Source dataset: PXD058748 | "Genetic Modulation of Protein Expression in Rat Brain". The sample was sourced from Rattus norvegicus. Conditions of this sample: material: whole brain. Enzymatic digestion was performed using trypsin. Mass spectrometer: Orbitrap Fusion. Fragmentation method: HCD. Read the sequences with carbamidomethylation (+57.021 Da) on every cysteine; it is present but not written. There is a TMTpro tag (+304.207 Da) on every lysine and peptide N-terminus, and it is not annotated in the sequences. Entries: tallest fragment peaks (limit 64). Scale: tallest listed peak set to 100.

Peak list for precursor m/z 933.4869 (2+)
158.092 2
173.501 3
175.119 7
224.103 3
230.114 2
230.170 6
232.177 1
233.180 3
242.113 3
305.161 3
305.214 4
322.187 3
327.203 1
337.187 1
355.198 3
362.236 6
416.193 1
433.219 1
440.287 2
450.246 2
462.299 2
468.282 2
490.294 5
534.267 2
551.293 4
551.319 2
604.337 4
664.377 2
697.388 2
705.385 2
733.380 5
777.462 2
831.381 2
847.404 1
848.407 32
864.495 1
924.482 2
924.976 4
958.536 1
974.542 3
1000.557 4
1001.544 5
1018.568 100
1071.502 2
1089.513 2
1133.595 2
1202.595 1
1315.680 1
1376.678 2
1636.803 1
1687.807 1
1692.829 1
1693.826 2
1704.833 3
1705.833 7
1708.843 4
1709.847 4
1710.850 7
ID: GQNEDPGSLLTQFR
Reliability: 99%
Mass error: -0.6 ppm | Intensity explained: 80% | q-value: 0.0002 | Protein match: Amino acid transporter heavy chain SLC3A2 (Slc3a2, Q794F9) | Residues: 405-418 | Observed mass: 1864.959 Da | Residues whose order the peaks leave open: P6-G7
What each peak is:
158.092 2 y1-NH3
173.501 3 unassigned
175.119 7 y1
224.103 3 int. PGS-H2O
230.114 2 int. TQ
230.170 6 unassigned
232.177 1 unassigned
233.180 3 unassigned
242.113 3 int. PGS
305.161 3 y2-NH3
305.214 4 cleaved tag
322.187 3 y2
327.203 1 unassigned
337.187 1 unassigned
355.198 3 int. PGSL
362.236 6 b1
416.193 1 unassigned
433.219 1 y3-NH3
440.287 2 unassigned
450.246 2 y3
462.299 2 a2
468.282 2 int. PGSLL
490.294 5 b2
534.267 2 y4-NH3
551.293 4 y4
551.319 2 unassigned
604.337 4 b3
664.377 2 y5
697.388 2 unassigned
705.385 2 a4
733.380 5 b4
777.462 2 y6
831.381 2 b5-NH3
847.404 1 unassigned
848.407 32 b5
864.495 1 y7
924.482 2 precursor-H2O++
924.976 4 precursor-NH3++
958.536 1 unassigned
974.542 3 unassigned
1000.557 4 y9-H2O
1001.544 5 y9-NH3
1018.568 100 y9
1071.502 2 b8-H2O
1089.513 2 b8
1133.595 2 y10
1202.595 1 b9
1315.680 1 b10
1376.678 2 y12
1636.803 1 unassigned
1687.807 1 unassigned
1692.829 1 unassigned
1693.826 2 unassigned
1704.833 3 unassigned
1705.833 7 unassigned
1708.843 4 unassigned
1709.847 4 unassigned
1710.850 7 unassigned